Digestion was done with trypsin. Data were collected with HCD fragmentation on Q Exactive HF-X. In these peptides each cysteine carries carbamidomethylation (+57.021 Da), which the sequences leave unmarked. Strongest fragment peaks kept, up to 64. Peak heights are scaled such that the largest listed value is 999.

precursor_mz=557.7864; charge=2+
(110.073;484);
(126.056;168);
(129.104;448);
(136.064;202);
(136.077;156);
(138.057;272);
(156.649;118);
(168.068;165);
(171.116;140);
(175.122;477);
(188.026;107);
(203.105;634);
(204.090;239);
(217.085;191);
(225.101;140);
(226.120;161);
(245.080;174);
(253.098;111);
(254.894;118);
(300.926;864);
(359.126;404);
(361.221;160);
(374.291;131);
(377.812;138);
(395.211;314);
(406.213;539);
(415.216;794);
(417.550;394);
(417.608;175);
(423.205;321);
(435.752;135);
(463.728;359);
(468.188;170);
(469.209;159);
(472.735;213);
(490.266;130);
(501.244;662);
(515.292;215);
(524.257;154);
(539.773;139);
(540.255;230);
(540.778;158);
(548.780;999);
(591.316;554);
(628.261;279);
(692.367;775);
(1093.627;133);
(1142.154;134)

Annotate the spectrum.
110.073 -> H immonium, 171.116 -> b2, 175.122 -> y1, 203.105 -> internal TT, 217.085 -> internal ES, 225.101 -> internal DH-CO, 253.098 -> internal DH, 361.221 -> y3, 395.211 -> a4, 406.213 -> y7-H2O++, 415.216 -> y7++, 423.205 -> b4, 463.728 -> y8-H2O++, 469.209 -> internal HTTE, 472.735 -> y8++, 490.266 -> y4, 501.244 -> y9++, 524.257 -> b5, 548.780 -> precursor-H2O++, 591.316 -> y5, 692.367 -> y6

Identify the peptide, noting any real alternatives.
{"LGDHTTESVR": "99%"}

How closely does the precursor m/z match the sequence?
theoretical_mz=557.7780; error=+15.1 ppm.

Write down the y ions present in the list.
y1, y3, y4, y5, y6, y7, y8 and y9.